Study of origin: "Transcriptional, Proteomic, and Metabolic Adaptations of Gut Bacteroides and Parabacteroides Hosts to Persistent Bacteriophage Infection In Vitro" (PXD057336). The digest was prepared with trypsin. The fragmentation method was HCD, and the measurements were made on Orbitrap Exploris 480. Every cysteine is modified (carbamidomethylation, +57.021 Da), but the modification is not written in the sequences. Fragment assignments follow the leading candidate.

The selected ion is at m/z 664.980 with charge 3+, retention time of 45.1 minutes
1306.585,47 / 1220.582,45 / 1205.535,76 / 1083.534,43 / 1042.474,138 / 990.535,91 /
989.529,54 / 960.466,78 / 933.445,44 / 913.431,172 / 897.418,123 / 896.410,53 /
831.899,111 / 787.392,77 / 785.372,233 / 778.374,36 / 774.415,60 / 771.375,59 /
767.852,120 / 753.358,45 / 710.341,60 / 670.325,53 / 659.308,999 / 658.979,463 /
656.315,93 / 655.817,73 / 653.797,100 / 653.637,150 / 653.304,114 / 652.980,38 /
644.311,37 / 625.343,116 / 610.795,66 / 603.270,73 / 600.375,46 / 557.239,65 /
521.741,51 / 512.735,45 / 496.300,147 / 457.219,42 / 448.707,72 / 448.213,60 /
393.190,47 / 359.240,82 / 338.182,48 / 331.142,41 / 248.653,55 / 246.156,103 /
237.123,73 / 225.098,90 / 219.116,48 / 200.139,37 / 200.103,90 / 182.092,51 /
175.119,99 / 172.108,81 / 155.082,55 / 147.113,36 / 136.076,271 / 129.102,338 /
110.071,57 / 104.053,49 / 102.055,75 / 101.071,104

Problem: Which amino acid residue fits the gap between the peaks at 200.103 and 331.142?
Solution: The difference is 131.039, which corresponds to methionine (M), residue mass 131.040.

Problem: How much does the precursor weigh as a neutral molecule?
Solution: 1991.918 Da. Working: subtract the proton mass 1.00728 from the m/z, then multiply by 3.

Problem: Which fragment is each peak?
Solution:
  175.119 y1
  246.156 y2
  359.240 y3
  496.300 y4
  248.653 y4 2+
  625.343 y5
  785.372 y6
  393.190 y6 2+
  913.431 y7
  457.219 y7 2+
  1042.474 y8
  521.741 y8 2+
  1205.535 y9
  603.270 y9 2+
  1306.585 y10
  653.797 y10 2+
  710.341 y11 2+
  767.852 y12 2+
  831.899 y13 2+
  897.418 y14 2+
  200.103 b2
  331.142 b3
  896.410 y7-NH3
  448.213 y7-H2O 2+
  448.707 y7-NH3 2+
  512.735 y8-H2O 2+
  182.092 b2-H2O
  557.239 b5-NH3
  670.325 b6-NH3
  771.375 b7-NH3
  933.445 b8-H2O
  101.071 a1
  172.108 a2
  658.979 parent-H2O 3+
  659.308 parent-NH3 3+
  102.055 Imm-E
  104.053 Imm-M
  110.071 Imm-H
  136.076 Imm-Y

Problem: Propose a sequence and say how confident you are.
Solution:
1. QAMKDITYEQCEHLAR 0.99

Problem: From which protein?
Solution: Nitric oxide reductase (fprA, A0A6N2WB59, Bacteroides intestinalis), residues 373 to 388 (shared; other genes: 3).

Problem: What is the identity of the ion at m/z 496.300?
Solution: The annotation at m/z 496.300 is y4, which stands for the last 4 residues (HLAR), charge 1+.

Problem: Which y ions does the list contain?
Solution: y1, y2, y3, y4, y5, y6, y7, y8, y9, y10, y11, y12, y13 and y14.

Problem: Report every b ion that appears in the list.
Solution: b2 and b3.